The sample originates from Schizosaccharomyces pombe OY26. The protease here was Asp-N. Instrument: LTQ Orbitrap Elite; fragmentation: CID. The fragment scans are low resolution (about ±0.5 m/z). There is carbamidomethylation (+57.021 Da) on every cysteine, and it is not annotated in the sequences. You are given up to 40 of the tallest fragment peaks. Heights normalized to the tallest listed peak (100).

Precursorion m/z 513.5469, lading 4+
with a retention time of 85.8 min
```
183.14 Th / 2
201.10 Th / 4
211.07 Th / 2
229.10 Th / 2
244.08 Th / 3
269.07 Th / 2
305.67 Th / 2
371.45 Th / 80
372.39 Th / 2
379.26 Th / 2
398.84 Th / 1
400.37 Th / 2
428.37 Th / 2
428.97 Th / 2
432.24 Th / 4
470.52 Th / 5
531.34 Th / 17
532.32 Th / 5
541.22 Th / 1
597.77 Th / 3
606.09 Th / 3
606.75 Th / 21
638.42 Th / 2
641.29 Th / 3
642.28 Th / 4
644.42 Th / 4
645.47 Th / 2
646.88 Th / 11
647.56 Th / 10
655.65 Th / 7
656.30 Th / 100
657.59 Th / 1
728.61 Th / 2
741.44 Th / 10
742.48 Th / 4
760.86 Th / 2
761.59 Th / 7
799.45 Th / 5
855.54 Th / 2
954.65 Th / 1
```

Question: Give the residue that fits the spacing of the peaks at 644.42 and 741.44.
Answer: The gap equals 97.02 and corresponds to proline (P), which has a residue mass of 97.05.

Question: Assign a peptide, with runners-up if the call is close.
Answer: DQIVKRELATGVPIVYHL
Conf.: 0.99

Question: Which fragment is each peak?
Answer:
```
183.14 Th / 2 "n/a"
201.10 Th / 4 "n/a"
211.07 Th / 2 "n/a"
229.10 Th / 2 "n/a"
244.08 Th / 3 "b(2)"
269.07 Th / 2 "n/a"
305.67 Th / 2 "n/a"
371.45 Th / 80 "y(6)^2"
372.39 Th / 2 "n/a"
379.26 Th / 2 "n/a"
398.84 Th / 1 "n/a"
400.37 Th / 2 "n/a"
428.37 Th / 2 "n/a"
428.97 Th / 2 "n/a"
432.24 Th / 4 "y(3)"
470.52 Th / 5 "n/a"
531.34 Th / 17 "y(4)"
532.32 Th / 5 "y(4) isotope"
541.22 Th / 1 "n/a"
597.77 Th / 3 "n/a"
606.09 Th / 3 "n/a"
606.75 Th / 21 "b(11)^2"
638.42 Th / 2 "n/a"
641.29 Th / 3 "n/a"
642.28 Th / 4 "n/a"
644.42 Th / 4 "y(5)"
645.47 Th / 2 "y(5) isotope"
646.88 Th / 11 "b(12)-18^2"
647.56 Th / 10 "y(12)-18^2 or b(12)-17^2"
655.65 Th / 7 "n/a"
656.30 Th / 100 "y(12)^2 or b(12)^2"
657.59 Th / 1 "n/a"
728.61 Th / 2 "n/a"
741.44 Th / 10 "y(6)"
742.48 Th / 4 "y(6) isotope"
760.86 Th / 2 "n/a"
761.59 Th / 7 "n/a"
799.45 Th / 5 "n/a"
855.54 Th / 2 "n/a"
954.65 Th / 1 "n/a"
```